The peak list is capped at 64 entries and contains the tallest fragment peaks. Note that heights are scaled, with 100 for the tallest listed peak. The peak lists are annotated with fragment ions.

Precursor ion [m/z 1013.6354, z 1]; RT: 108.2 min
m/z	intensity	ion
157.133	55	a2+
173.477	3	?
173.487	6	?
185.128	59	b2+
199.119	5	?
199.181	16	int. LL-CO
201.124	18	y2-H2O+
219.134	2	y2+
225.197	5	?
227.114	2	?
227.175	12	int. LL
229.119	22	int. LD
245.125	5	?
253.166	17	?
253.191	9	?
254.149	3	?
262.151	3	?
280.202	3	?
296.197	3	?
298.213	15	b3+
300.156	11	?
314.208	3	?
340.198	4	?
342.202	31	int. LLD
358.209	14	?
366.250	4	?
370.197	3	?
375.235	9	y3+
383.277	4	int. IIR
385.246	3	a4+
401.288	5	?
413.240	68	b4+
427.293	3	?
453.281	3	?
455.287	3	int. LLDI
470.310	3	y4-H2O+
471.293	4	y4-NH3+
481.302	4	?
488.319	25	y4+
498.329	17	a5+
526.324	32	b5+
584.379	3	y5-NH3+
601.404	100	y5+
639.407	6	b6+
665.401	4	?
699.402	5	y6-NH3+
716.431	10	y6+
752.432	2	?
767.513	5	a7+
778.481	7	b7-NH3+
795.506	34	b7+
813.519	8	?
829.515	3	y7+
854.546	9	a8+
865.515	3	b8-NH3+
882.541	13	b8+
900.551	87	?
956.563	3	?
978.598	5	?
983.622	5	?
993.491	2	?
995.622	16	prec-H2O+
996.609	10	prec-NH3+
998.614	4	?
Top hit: ALLDIIRSL (99%)
Formula: C46H84N12O13
Intensity explained: 73%
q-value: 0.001
Species: Homo sapiens
Neutral mass: 1012.628 Da

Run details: Species sampled: Homo sapiens. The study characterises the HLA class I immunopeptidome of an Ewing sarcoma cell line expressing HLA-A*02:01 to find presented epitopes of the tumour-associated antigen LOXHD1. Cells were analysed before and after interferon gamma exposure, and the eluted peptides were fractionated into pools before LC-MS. Recorded for this sample: run type: fraction series; strain: SK-N-MC expressing HLA-A*02:01; material: cells; health: Ewing sarcoma; treatment: untreated; extract: HLA class I peptides (bb7.2 immunoprecipitation); fraction: 7. Sample preparation did not include digestion with a protease. The experiment used Orbitrap Fusion as its mass spectrometer.